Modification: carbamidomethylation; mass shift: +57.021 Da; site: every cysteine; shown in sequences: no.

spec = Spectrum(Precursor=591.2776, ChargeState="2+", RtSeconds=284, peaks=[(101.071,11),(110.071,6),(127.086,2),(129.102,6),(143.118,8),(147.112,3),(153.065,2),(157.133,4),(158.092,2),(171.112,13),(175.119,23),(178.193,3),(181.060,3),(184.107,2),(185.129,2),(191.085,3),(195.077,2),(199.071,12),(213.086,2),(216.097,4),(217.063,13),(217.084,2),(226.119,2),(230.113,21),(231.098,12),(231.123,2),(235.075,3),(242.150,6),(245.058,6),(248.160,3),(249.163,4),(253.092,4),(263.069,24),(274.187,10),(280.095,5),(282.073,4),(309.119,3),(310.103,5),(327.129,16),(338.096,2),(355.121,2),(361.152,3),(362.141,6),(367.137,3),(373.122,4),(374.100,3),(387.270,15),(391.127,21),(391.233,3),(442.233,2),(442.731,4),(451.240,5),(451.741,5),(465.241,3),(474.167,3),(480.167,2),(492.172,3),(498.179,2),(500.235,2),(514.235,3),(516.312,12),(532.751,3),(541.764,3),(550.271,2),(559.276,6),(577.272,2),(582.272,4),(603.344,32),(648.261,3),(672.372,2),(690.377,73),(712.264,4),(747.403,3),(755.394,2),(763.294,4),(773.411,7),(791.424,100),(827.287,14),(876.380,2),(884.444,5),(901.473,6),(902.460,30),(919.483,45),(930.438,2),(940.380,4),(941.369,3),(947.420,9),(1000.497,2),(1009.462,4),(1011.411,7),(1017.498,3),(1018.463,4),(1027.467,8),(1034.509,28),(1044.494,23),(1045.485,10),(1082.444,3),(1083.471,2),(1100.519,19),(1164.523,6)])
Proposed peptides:
* M[Oxidation]DQTSSEIVR, confident, 99%
Mods: oxidation on M1
Elemental formula: C46H80N14O20S
Calculated mass: 1180.5394 Da
Intensity explained: 62%
Fragment matches: 101.071 [Q immonium]; 158.092 [y1-NH3]; 175.119 [y1]; 199.071 [b2-CH4SO]; 230.113 [int(QT)]; 235.075 [a2]; 245.058 [b2-H2O]; 263.069 [b2]; 274.187 [y2]; 327.129 [b3-CH4SO]; 374.100 [b3-NH3]; 387.270 [y3]; 391.127 [b3]; 451.240 [y8-H2O++]; 451.741 [y8-H2O++ M+1]; 474.167 [b4-H2O]; 492.172 [b4]; 516.312 [y4]; 559.276 [prec-CH4SO++]; 582.272 [prec-H2O++]; 603.344 [y5]; 672.372 [y6-H2O]; 690.377 [y6]; 773.411 [y7-H2O]; 791.424 [y7]; 901.473 [y8-H2O]; 902.460 [y8-NH3]; 919.483 [y8]; 1034.509 [y9]
Further peaks fit a co-eluting peptide: VAALDCM[Oxidation]EEK/2 at m/z 591.26, with 147.112 [y1]; 171.112 [b2]; 242.150 [b3]; 712.264 [y5]; 827.287 [y6]; 1011.411 [y8]; 1082.444 [y9]

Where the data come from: The digestion used trypsin. The instrument was Orbitrap Fusion Lumos.